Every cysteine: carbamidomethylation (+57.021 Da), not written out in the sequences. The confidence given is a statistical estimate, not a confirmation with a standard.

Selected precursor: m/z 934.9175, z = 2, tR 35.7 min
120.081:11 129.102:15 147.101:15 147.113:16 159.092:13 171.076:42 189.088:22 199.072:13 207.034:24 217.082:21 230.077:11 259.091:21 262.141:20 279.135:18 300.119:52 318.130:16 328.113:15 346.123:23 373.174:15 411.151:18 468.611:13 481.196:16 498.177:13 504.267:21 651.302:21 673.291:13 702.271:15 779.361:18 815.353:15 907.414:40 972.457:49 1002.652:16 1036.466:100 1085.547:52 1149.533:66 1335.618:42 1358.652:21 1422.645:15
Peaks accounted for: [(1036.466, "y8"), (1149.533, "y9"), (1085.547, "y9-CH4SO"), (300.119, "b3-H2O"), (1335.618, "y10"), (171.076, "b2-H2O"), (907.414, "y7"), (346.123, "int(SEE)"), (189.088, "b2"), (259.091, "int(EE)"), (651.302, "y5"), (217.082, "int(SE)"), (1358.652, "y11-CH4SO"), (504.267, "y4"), (262.141, "y2"), (779.361, "y6"), (147.113, "y1"), (318.130, "b3"), (328.113, "int(SEE-H2O)"), (129.102, "y1-H2O"), (702.271, "b6-H2O"), (373.174, "y3-H2O"), (1422.645, "y11"), (815.353, "b7-H2O"), (159.092, "imm W"), (199.072, "int(SE-H2O)")]
Possible identities: {"TSEESWIEQQM[Oxidation]LEDK": "very high, 99%"}
Formula: C78H121N19O32S | Precursor error: +3.1 ppm | Share of listed intensity explained: 77% | Backbone bonds with an ion: 12 of 14 | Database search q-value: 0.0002 | Source protein: OTU domain-containing protein 5 (OTUD5, Q96G74) | Organism: Homo sapiens | Order not shown by the fragments: T1-S2, L12-E13

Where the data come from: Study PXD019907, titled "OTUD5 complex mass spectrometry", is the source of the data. This one is from Homo sapiens. Conditions of this sample: strain: Hep3B; material: nuclear extract; genotype: stable Flag-OTUD5 overexpression; treatment: bait: Flag-OTUD5; medium: DMEM with 10% FBS; extract: anti-Flag M2 immunoprecipitation. Proteolytic enzyme: trypsin. MS/MS on Q Exactive HF, fragmentation by HCD.